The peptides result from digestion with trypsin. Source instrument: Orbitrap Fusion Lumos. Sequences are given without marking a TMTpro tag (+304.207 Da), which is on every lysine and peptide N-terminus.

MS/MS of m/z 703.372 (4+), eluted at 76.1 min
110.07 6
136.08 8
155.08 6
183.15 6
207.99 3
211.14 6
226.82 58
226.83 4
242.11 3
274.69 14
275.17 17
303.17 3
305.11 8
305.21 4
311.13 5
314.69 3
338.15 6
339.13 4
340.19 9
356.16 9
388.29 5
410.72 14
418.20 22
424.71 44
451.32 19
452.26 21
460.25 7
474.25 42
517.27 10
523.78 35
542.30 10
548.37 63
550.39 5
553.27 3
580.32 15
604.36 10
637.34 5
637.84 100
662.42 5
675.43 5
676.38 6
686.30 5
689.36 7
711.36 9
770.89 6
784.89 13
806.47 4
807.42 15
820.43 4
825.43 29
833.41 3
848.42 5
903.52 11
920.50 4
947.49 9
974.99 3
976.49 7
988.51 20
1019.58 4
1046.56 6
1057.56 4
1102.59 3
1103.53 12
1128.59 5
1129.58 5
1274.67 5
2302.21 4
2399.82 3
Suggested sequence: GQ(+0.98)YGHVVIDMYPLEPGSNPK (prob. 0.95)
Mods: deamidation on Q2
Molecular formula: C115[13C]14H198N26[15N]4O37S
Share of listed intensity explained: 58%
Backbone bonds with an ion: 13 of 19
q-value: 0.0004
Precursor neutral mass: 2809.459 Da
Assignments: 110.07 [Imm-H] | 136.08 [Imm-Y] | 155.08 [int PG] | 183.15 [int PL-CO] | 211.14 [int PL] | 242.11 [int PGS] | 274.69 [y2++] | 305.21 [tag ion] | 340.19 [int PLE] | 356.16 [int PGSN] | 424.71 [b5++] | 451.32 [y1+] | 452.26 [y6++] | 474.25 [b6++] | 523.78 [b7++] | 548.37 [y2+] | 580.32 [b8++] | 637.84 [b9++] | 662.42 [y3+] | 711.36 [b4+] | 784.89 [b11++] | 806.47 [y5+] | 820.43 [a5+] | 833.41 [b12++] | 848.42 [b5+] | 903.52 [y6+] | 947.49 [b6+] | 1046.56 [b7+] | 1274.67 [b9+]